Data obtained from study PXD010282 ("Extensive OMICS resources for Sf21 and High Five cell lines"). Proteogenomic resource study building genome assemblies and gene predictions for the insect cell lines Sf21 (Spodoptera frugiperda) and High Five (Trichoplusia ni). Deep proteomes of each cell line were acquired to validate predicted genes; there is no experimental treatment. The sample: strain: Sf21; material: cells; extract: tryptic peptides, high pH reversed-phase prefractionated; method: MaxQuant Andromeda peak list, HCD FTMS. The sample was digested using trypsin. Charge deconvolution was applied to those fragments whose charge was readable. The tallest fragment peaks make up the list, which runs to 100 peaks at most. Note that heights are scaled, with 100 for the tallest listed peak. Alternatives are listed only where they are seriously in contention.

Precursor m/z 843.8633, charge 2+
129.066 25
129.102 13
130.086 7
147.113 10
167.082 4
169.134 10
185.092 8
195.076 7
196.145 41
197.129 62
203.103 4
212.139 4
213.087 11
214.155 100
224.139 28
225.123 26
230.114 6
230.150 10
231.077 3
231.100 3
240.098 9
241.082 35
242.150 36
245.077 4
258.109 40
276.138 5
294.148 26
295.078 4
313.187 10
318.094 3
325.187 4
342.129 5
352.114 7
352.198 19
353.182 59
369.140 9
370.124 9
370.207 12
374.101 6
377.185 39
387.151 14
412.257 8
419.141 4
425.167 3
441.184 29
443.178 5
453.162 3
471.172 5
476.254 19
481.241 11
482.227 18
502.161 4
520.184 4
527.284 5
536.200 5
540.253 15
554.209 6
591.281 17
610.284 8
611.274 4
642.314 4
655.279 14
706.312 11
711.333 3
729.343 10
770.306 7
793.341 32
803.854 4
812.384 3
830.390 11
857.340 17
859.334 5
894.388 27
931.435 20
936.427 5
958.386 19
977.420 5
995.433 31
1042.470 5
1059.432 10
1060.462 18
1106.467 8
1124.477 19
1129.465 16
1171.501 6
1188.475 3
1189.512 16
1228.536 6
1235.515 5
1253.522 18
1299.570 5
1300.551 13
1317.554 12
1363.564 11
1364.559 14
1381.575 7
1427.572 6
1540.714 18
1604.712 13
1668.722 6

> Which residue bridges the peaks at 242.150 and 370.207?
Difference 128.057, in line with glutamine (Q) (residue mass 128.059).

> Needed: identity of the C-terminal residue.
It is lysine (K).

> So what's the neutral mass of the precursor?
(m/z − 1.00728) × 2 = 1685.712 Da.

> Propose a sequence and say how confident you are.
1) QIQEETTSDETMM(+15.99)K (very high, 99%)

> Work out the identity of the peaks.
129.10 y1-18; 130.09 y1-17; 147.11 y1; 214.16 a2; 224.14 b2-18; 225.12 b2-17; 230.15 y2-64; 242.15 b2; 276.14 y2-18; 294.15 y2; 352.20 b3-18; 353.18 b3-17; 369.14 int(QEE-18); 370.21 b3; 387.15 int(QEE); 481.24 b4-18; 482.23 b4-17; 591.28 y5-64; 610.28 b5-18; 655.28 y5; 706.31 y6-64; 711.33 b6-18; 729.34 b6; 770.31 y6; 793.34 y7-64; 812.38 b7-18; 830.39 b7; 857.34 y7; 894.39 y8-64; 958.39 y8; 995.43 y9-64; 1059.43 y9; 1124.48 y10-64; 1188.48 y10; 1253.52 y11-64; 1381.58 y12-64; 1427.57 y12-18